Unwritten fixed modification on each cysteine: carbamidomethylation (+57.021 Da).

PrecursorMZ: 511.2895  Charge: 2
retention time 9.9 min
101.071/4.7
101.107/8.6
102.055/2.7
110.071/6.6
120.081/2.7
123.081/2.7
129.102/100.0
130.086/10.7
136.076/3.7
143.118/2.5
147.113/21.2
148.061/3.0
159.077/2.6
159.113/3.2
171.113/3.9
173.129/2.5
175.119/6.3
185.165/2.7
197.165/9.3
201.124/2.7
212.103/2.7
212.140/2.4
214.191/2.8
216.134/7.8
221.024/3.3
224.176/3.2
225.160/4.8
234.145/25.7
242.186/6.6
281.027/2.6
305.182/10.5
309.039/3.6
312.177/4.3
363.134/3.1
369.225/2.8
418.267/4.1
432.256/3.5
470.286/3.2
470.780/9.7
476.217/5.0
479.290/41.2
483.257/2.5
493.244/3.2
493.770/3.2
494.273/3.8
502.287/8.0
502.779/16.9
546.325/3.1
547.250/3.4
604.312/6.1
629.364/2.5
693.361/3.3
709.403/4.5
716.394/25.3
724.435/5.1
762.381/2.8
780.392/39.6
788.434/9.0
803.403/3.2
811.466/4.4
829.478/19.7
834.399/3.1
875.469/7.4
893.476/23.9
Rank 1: KLSM(+15.99)QLASK
Confidence: 99%
Mods: oxidation on M4 | Chemical formula: C43H80N12O14S | Theoretical neutral mass: 1020.5638 Da | Error: +0.7 ppm | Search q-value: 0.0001 | Stretches of unproven order: none
Fragment assignments: imm(Q) = 101.071 | a1+ = 101.107 | y1-H2O+ = 129.102 | y1-NH3+ = 130.086 | y1+ = 147.113 | internal AS = 159.077 | y4-NH3++ = 201.124 | a2+ = 214.191 | y2-H2O+ = 216.134 | b2-H2O+ = 224.176 | b2-NH3+ = 225.160 | y2+ = 234.145 | b2+ = 242.186 | y3+ = 305.182 | internal SM(+15.99)Q = 363.134 | y4+ = 418.267 | internal LSM(+15.99)Q = 476.217 | precursor-CH4SO++ = 479.290 | precursor-H2O++ = 502.287 | precursor-NH3++ = 502.779 | y5+ = 546.325 | b5+ = 604.312 | y6-CH4SO+ = 629.364 | y6+ = 693.361 | y7-CH4SO+ = 716.394 | b7-CH4SO+ = 724.435 | y7-H2O+ = 762.381 | y7+ = 780.392 | b7+ = 788.434 | b8-CH4SO+ = 811.466 | y8-CH4SO+ = 829.478 | b8+ = 875.469 | y8+ = 893.476

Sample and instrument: Digested with trypsin. The instrument in this experiment was Orbitrap Exploris 480; ions were fragmented by HCD.